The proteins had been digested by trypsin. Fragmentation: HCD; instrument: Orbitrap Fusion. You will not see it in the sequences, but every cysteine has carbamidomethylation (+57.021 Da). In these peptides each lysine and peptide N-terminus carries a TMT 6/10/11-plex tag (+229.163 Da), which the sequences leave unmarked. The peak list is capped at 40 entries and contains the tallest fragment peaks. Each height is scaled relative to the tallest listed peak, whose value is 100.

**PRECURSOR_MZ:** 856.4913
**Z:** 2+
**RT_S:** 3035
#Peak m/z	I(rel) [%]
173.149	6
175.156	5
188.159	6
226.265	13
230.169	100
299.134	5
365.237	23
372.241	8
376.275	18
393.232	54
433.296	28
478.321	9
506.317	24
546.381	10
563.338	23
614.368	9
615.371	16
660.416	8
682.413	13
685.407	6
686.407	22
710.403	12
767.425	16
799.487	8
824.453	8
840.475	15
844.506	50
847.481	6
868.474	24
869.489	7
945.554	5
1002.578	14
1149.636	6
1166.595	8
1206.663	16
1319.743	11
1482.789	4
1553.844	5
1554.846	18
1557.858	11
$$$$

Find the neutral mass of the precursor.
M = (m/z − 1.00728) × 2 = 1710.968 Da.

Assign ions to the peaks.
y1 376.275, y2 433.296, y3 546.381, y4 660.416, y6 844.506, y7 945.554, y8 1002.578, y9 1149.636, y10 1206.663, y11 1319.743, b1 393.232, b2 506.317, b3 563.338, b4 710.403, b5 767.425, b6 868.474, b9 1166.595, a1 365.237, a2 478.321, a4 682.413, a6 840.475, p-18^2+ 847.481, int(PSN) 299.134, cleaved tag 230.169

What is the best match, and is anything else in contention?
YLGFGTPSNLGK (high)

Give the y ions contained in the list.
y1, y2, y3, y4, y6, y7, y8, y9, y10 and y11.

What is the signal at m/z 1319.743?
m/z 1319.743 is labelled y11, which refers to the last 11 residues (LGFGTPSNLGK), charge 1+.